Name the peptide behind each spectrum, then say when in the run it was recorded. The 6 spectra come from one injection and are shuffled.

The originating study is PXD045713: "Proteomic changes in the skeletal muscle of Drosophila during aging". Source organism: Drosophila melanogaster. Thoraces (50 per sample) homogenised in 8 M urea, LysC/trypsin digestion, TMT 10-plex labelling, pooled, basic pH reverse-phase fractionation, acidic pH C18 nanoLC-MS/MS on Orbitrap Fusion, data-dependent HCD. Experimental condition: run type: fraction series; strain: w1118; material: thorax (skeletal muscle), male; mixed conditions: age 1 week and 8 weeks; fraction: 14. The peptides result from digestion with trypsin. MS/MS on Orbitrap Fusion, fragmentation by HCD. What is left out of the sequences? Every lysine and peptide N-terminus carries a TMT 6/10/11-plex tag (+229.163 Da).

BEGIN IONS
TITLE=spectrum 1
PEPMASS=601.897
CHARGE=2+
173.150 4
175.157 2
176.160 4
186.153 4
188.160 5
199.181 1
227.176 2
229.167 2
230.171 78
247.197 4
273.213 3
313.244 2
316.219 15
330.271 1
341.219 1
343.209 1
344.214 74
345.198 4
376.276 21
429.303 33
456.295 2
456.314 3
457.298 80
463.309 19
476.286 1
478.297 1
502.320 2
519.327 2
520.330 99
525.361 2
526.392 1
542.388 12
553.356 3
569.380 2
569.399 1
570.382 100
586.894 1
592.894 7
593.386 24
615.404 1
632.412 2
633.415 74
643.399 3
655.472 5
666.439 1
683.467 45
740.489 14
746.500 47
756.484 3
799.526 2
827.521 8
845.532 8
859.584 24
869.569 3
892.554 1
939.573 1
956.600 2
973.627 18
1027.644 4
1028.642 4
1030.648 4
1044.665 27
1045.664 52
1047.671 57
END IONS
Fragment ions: y1 at 376.276, y2 at 463.309, y3 at 520.330, y4 at 633.415, y5 at 746.500, y6 at 859.584, b1 at 344.214, b2 at 457.298, b3 at 570.382, b4 at 683.467, b5 at 740.489, b6 at 827.521, y3-H2O at 502.320, y4-H2O at 615.404, b3-NH3 at 553.356, b4-NH3 at 666.439, a1 at 316.219, a2 at 429.303, a3 at 542.388, a4 at 655.472, a6 at 799.526, precursor-H2O^2+ at 592.894, precursor-NH3^2+ at 593.386, int. LL-CO at 199.181, int. LL at 227.176, cleaved tag at 230.171
What it could be:
1. NLLIGSK (high, 99%)
tR = 63.2 min

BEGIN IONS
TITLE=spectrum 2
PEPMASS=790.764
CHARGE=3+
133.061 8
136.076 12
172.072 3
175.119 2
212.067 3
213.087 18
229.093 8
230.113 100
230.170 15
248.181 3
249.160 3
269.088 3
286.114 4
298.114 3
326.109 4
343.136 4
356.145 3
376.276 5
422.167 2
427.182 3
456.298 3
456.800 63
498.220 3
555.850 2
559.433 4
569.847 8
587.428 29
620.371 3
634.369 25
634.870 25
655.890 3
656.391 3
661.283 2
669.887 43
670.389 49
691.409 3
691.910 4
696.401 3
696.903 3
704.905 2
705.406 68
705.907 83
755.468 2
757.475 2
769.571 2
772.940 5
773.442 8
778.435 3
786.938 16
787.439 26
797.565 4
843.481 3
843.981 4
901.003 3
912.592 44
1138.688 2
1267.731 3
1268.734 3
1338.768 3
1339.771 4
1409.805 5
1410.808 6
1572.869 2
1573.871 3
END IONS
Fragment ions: y1 at 133.061, y2 at 230.113, b1 at 587.428, b3 at 797.565, b4 at 912.592, b4^2+ at 456.800, b6 at 1138.688, b6^2+ at 569.847, b7 at 1267.731, b7^2+ at 634.369, b8 at 1338.768, b8^2+ at 669.887, b9 at 1409.805, b9^2+ at 705.406, b10 at 1572.869, b10^2+ at 786.938, b11^2+ at 843.481, y2-NH3 at 213.087, b9-H2O^2+ at 696.401, a1 at 559.433, a3 at 769.571, int. NG at 172.072, int. NN at 229.093, int. NNG at 286.114, int. NNGG at 343.136, int. PEE at 356.145, int. PEEA at 427.182, int. PEEAA at 498.220, int. PEEAAY at 661.283, imm Y at 136.076, cleaved tag at 230.170, b7^2+ iso1 at 634.870, b8^2+ iso1 at 670.389, b9-H2O^2+ iso1 at 696.903, b9^2+ iso1 at 705.907, b10^2+ iso1 at 787.439, b11^2+ iso1 at 843.981, b7 iso1 at 1268.734, b8 iso1 at 1339.771, b9 iso1 at 1410.808, b10 iso1 at 1573.871
What it could be:
1. KPIDPEEAAYINNGGIPN (high, 99%)
tR = 72.9 min

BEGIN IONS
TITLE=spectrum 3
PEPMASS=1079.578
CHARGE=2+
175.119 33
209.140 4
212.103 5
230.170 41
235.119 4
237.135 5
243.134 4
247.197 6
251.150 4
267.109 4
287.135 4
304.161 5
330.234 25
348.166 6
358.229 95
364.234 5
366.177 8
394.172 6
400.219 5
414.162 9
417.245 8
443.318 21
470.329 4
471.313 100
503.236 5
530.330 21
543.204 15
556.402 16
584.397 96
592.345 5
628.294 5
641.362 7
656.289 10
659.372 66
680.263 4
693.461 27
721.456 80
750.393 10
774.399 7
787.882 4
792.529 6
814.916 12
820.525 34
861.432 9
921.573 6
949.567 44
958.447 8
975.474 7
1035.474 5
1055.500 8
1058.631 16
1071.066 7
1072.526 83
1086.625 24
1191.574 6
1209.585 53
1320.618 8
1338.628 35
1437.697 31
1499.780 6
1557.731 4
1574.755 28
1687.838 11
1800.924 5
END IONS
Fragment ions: y1 at 175.119, y2 at 304.161, y3 at 417.245, y4 at 530.330, y5 at 659.372, y6 at 774.399, y7 at 861.432, y8 at 975.474, y9 at 1072.526, y10 at 1209.585, y11 at 1338.628, y12 at 1437.697, y13 at 1574.755, y13^2+ at 787.882, y14 at 1687.838, y15 at 1800.924, b1 at 358.229, b2 at 471.313, b3 at 584.397, b4 at 721.456, b5 at 820.525, b6 at 949.567, b7 at 1086.625, b8^2+ at 592.345, b11 at 1499.780, b11^2+ at 750.393, b12^2+ at 814.916, y2-NH3 at 287.135, y3-NH3 at 400.219, y5-H2O at 641.362, y8-NH3 at 958.447, y9-NH3 at 1055.500, y10-H2O at 1191.574, y11-H2O at 1320.618, y13-NH3 at 1557.731, a1 at 330.234, a2 at 443.318, a3 at 556.402, a4 at 693.461, a5 at 792.529, a6 at 921.573, a7 at 1058.631, precursor-NH3^2+ at 1071.066, int. HV-CO at 209.140, int. PN at 212.103, int. HP at 235.119, int. HV at 237.135, int. EI at 243.134, int. LH at 251.150, int. EH at 267.109, int. HVE-H2O at 348.166, int. LLH at 364.234, int. HVE at 366.177, int. PNSD at 414.162, int. HVEH at 503.236, int. PNSDE at 543.204, int. PNSDEI at 656.289, cleaved tag at 230.170
What it could be:
1. QLLHVEHPNSDEILER (high, 99%)
tR = 46.5 min

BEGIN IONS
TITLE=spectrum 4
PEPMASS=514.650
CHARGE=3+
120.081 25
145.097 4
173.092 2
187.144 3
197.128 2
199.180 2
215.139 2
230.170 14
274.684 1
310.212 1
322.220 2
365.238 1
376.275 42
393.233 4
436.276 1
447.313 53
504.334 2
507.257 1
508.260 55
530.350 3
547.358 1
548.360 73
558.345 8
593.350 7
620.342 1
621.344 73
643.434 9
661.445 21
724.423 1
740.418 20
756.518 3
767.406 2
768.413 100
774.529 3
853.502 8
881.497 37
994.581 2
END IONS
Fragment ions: y1 at 376.275, y2 at 447.313, y3 at 548.360, y3^2+ at 274.684, y4 at 661.445, y5 at 774.529, b1 at 393.233, b2 at 508.260, b3 at 621.344, b4 at 768.413, b5 at 881.497, b6 at 994.581, y3-H2O at 530.350, y4-H2O at 643.434, y4-H2O^2+ at 322.220, y5-H2O at 756.518, a1 at 365.238, a3 at 593.350, a4 at 740.418, a5 at 853.502, int. TA-CO at 145.097, int. TA at 173.092, int. LT-CO at 187.144, int. LT-H2O at 197.128, int. LT at 215.139, imm F at 120.081, cleaved tag at 230.170
What it could be:
1. YDLFLLTAK (high, 99%)
tR = 119.7 min

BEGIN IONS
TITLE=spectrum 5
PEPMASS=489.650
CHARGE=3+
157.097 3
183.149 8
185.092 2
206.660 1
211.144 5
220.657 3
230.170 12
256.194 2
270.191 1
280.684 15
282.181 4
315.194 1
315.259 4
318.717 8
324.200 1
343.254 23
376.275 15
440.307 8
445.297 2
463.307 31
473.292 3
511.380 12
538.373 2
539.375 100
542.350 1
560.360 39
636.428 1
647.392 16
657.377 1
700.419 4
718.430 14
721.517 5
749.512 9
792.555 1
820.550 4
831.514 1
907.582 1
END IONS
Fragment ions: y1 at 376.275, y2 at 463.307, y3 at 560.360, y3^2+ at 280.684, y4 at 647.392, y4^2+ at 324.200, y5 at 718.430, y6 at 831.514, b1 at 343.254, b2 at 440.307, b3 at 539.375, b4 at 636.428, b5 at 749.512, b6 at 820.550, b7 at 907.582, y2-H2O at 445.297, y3-H2O at 542.350, y4-H2O^2+ at 315.194, y5-H2O at 700.419, a1 at 315.259, a3 at 511.380, a5 at 721.517, a6 at 792.555, int. SP-CO at 157.097, int. PI-CO at 183.149, int. SP at 185.092, int. PI at 211.144, int. PIA at 282.181, cleaved tag at 230.170
What it could be:
1. LPVPIASPSK (high, 99%)
tR = 86.0 min

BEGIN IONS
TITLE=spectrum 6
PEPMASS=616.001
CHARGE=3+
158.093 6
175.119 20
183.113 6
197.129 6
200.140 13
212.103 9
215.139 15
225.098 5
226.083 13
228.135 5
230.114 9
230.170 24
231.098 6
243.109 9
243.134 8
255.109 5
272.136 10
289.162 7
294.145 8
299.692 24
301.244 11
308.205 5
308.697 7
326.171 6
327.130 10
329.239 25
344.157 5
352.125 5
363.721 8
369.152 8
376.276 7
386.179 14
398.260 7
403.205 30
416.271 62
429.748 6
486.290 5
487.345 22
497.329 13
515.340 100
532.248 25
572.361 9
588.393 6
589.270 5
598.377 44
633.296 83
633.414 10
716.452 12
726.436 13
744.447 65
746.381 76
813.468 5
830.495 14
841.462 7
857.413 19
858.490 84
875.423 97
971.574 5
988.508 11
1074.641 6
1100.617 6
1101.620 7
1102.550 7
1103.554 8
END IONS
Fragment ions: y1 at 175.119, y2 at 289.162, y3 at 403.205, y4 at 532.248, y5 at 633.296, y6 at 746.381, y7 at 875.423, y8 at 988.508, y9 at 1102.550, b1 at 329.239, b2 at 416.271, b3 at 515.340, b5 at 744.447, b6 at 858.490, b7 at 971.574, b8 at 1100.617, y1-NH3 at 158.093, y2-NH3 at 272.136, y3-NH3 at 386.179, y7-H2O at 857.413, b2-H2O at 398.260, b3-H2O at 497.329, b4-H2O at 598.377, b5-H2O at 726.436, b6-NH3 at 841.462, a1 at 301.244, a3 at 487.345, a5 at 716.452, a6 at 830.495, int. IT-H2O at 197.129, int. NI-CO at 200.140, int. TQ-H2O at 212.103, int. IT at 215.139, int. NI at 228.135, int. TQ at 230.114, int. TE at 231.098, int. QN at 243.109, int. IE at 243.134, int. TQN at 344.157, cleaved tag at 230.170, b8 iso1 at 1101.620, y9 iso1 at 1103.554
What it could be:
1. VSVTQNIEITENNR (high, 99%)
tR = 52.1 min